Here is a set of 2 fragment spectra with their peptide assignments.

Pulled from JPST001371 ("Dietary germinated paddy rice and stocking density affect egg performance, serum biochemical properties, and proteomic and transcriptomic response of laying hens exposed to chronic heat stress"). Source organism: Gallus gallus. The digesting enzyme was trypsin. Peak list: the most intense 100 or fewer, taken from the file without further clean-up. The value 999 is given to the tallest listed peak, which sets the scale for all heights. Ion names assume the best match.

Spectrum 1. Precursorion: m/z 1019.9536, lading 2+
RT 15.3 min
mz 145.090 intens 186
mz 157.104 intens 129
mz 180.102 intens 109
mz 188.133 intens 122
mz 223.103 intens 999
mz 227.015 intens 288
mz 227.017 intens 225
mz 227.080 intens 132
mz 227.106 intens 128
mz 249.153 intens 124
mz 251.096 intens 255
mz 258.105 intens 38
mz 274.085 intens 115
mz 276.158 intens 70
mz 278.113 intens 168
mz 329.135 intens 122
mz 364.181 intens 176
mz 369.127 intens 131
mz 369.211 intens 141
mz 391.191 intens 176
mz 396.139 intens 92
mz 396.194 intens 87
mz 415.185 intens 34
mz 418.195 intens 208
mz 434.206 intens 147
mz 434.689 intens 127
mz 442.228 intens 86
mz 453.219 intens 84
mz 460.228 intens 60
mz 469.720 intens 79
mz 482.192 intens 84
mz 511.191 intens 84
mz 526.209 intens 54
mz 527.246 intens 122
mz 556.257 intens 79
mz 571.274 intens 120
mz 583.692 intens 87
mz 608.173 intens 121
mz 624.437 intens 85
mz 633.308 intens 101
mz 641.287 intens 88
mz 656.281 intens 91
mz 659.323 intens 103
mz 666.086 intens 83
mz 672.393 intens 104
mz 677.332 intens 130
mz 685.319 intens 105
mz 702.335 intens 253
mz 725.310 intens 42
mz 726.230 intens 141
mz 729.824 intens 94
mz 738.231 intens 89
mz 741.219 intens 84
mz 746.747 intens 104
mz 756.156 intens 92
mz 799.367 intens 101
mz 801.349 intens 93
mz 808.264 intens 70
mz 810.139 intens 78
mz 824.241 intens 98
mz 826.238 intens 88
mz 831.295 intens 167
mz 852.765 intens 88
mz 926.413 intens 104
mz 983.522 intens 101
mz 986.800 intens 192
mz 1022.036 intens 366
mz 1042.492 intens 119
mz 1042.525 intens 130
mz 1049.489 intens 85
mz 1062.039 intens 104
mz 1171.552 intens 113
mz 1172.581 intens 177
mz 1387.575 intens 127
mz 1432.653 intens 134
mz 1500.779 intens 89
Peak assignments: 418.195 y3 +QDR, 702.335 y6 +NGL, 1049.489 y9 +SM[Oxidation]L, 251.096 b2 +SY, 364.181 b3 +L, 527.246 b4 +Y, 641.287 b5 +N, 157.104 y1-H2O, 571.274 y5-NH3, 685.319 y6-NH3, 1171.552 y11-CH4SO, 223.103 a2, 391.191 int. LYN
Proposed peptide: SYLYNYEGSM[Oxidation]LNGLQDR 90%

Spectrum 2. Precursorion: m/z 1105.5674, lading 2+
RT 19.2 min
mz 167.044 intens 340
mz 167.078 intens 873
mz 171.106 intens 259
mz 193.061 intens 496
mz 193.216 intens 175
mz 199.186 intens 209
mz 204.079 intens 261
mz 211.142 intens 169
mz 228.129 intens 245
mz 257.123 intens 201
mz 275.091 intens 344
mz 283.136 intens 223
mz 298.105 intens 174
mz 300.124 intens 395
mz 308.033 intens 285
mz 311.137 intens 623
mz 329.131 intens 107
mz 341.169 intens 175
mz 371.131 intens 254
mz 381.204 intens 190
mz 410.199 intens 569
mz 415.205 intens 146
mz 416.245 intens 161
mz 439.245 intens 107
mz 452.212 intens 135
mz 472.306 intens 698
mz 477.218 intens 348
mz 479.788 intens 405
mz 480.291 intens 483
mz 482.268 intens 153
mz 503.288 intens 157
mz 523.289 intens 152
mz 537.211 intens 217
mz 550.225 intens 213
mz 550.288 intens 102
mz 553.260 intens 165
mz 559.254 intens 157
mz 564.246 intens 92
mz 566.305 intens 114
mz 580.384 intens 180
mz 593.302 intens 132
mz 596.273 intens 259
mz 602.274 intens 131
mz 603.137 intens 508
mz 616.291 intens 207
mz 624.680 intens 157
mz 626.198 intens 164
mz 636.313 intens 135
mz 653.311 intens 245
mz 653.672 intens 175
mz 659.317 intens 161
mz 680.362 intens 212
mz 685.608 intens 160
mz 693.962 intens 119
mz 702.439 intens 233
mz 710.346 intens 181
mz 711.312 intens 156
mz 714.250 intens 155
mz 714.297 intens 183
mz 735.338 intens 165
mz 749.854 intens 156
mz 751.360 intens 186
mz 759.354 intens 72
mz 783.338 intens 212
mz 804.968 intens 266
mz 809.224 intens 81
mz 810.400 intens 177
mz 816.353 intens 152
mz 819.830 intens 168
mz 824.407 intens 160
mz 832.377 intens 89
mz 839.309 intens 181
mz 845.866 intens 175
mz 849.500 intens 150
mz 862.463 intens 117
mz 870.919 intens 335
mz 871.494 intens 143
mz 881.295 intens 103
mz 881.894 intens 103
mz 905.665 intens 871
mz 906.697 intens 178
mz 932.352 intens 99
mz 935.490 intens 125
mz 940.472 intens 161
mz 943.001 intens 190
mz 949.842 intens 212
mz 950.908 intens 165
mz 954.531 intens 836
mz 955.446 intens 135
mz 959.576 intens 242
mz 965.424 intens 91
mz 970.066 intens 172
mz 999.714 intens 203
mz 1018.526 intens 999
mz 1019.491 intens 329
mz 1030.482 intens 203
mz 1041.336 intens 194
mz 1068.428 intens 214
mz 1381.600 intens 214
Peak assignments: 416.245 y3 +QLR, 503.288 y4 +S, 1018.526 y9, 566.305 y10^2 +I, 311.137 b2 +YF, 410.199 b3 +V, 523.289 b4 +L, 751.360 b6 +NN, 954.531 y9-CH4SO, 283.136 a2
Proposed peptide: YFVLNNAGSLIPTM[Oxidation]AVSQLR 90%